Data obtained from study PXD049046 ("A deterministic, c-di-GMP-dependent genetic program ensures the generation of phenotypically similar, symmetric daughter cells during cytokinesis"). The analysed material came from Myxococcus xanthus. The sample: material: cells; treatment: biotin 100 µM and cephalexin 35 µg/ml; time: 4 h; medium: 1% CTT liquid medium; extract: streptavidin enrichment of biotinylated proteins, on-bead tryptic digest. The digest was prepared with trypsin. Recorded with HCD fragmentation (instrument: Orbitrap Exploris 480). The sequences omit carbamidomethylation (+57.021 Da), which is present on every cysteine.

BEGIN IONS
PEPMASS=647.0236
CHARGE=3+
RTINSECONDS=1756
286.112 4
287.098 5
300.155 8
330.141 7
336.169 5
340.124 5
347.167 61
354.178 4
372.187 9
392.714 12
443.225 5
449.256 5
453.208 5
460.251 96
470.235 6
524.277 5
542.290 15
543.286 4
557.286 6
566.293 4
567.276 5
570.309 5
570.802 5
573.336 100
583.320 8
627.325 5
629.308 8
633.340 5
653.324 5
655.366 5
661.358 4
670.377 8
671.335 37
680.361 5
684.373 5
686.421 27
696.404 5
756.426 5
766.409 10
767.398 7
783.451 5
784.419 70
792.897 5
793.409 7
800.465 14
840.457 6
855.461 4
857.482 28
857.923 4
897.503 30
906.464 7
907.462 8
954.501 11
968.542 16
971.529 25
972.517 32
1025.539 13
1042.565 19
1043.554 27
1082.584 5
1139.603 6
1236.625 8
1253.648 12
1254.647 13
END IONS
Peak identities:
- 347.167: y3 +N[+0.9840]GR
- 460.251: y4 +L
- 573.336: y5 +I
- 686.421: y6 +I
- 800.465: y7 +N
- 857.482: y8 +G
- 971.529: y9 +N
- 1042.565: y10 +A
- 372.187: b3 +NKE
- 542.290: b5 +GL
- 671.335: b6 +E
- 336.169: b6^2+
- 784.419: b7 +L
- 392.714: b7^2+
- 897.503: b8 +L
- 449.256: b8^2+
- 968.542: b9 +A
- 1082.584: b10 +N
- 1139.603: b11 +G
- 570.309: b11^2+
- 1253.648: b12 +N
- 627.325: b12^2+
- 330.141: y3-NH3
- 443.225: y4-NH3
- 840.457: y8-NH3
- 954.501: y9-NH3
- 1025.539: y10-NH3
- 354.178: b3-H2O
- 524.277: b5-H2O
- 653.324: b6-H2O
- 766.409: b7-H2O
- 767.398: b7-NH3
- 1236.625: b12-NH3
- 756.426: a7
- 286.112: internal NGN
- 300.155: internal EGL
- 1254.647: b12 iso1
What it could be:
- NKEGLELLANGNIILN[+0.9840]GR (80%)